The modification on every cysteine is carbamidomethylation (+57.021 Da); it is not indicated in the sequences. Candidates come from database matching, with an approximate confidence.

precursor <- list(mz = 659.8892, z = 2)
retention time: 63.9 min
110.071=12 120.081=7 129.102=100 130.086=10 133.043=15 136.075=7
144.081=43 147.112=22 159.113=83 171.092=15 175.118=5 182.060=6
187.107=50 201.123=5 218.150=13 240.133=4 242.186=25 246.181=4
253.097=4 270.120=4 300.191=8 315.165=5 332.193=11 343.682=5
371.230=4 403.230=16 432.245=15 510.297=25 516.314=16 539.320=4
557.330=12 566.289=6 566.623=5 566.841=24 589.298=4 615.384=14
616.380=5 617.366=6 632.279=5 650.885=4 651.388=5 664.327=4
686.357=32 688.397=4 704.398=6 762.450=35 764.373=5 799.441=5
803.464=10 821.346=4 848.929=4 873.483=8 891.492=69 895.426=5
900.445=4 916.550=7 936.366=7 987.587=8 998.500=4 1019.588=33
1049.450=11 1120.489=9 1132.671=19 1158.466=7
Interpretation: SVLKEFVLANAK, probability 0.99
Monoisotopic mass: 1317.7656 Da
Matched intensity: 71%
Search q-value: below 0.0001
Measured neutral mass: 1317.764 Da
Peak annotations: [(147.112, "y1"), (218.150, "y2"), (332.193, "y3"), (403.230, "y4"), (516.314, "y5"), (615.384, "y6"), (762.450, "y7"), (891.492, "y8"), (1019.588, "y9"), (510.297, "y9^2+"), (1132.671, "y10"), (566.841, "y10^2+"), (616.380, "y11^2+"), (187.107, "b2"), (300.191, "b3"), (557.330, "b5"), (704.398, "b6"), (803.464, "b7"), (916.550, "b8"), (987.587, "b9"), (129.102, "y1-18"), (130.086, "y1-17"), (201.123, "y2-17"), (315.165, "y3-17"), (873.483, "y8-18"), (539.320, "b5-18"), (159.113, "a2"), (650.885, "prec-18^2+"), (242.186, "internal-LK"), (371.230, "internal-LKE"), (120.081, "immonium F"), (651.388, "prec-18^2+ M+1")]

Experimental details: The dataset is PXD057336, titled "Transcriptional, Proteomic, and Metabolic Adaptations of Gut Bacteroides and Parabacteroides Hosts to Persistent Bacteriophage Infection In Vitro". Protein cleavage by trypsin. Fragmentation was carried out by HCD, with Orbitrap Exploris 480 as the instrument.